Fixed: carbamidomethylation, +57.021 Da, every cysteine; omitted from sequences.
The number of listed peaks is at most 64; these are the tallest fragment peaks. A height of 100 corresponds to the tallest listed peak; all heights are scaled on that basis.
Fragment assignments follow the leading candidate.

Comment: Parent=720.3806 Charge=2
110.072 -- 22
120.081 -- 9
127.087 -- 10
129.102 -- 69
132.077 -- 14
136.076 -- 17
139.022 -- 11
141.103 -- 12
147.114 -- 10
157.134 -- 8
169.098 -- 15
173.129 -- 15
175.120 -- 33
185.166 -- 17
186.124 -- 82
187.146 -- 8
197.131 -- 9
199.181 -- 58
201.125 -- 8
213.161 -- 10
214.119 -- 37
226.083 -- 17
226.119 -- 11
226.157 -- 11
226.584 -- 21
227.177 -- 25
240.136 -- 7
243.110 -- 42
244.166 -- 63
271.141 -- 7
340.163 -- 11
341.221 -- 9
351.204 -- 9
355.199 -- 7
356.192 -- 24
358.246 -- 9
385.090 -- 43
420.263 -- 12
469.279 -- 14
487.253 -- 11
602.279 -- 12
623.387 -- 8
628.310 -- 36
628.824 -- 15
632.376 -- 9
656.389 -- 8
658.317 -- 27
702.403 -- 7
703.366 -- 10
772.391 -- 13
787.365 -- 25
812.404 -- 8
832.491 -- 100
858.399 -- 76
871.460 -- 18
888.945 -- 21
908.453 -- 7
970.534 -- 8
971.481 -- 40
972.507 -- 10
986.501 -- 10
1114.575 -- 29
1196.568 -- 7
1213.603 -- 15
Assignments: y1 147.114; y2 244.166; y4 487.253; y6 658.317; y7 787.365; y8 858.399; y9 971.481; y11 1213.603; b2 227.177; b3 341.221; b4 469.279; y1-H2O 129.102; y2-H2O 226.157; y3-NH3 355.199; a2 199.181; int INQ 356.192
Call: LINQLAEGNDQPK
Conf.: 99%
Mods: none
Molecular formula: C61H102N18O22
Calculated monoisotopic mass: 1438.7416 Da
Precursor error: +3.5 ppm
Matched intensity: 36%
Cleavages seen: 9 of 12
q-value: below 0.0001
Residues the ladder does not order: G8-N9, D10-Q11

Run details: The sample material stems from Arabidopsis thaliana. The sample: strain: Col-0; genotype: wild type; treatment: 15N metabolic labelling. Proteins were digested with trypsin. Spectra were acquired by HCD fragmentation; the instrument was Orbitrap Exploris 240.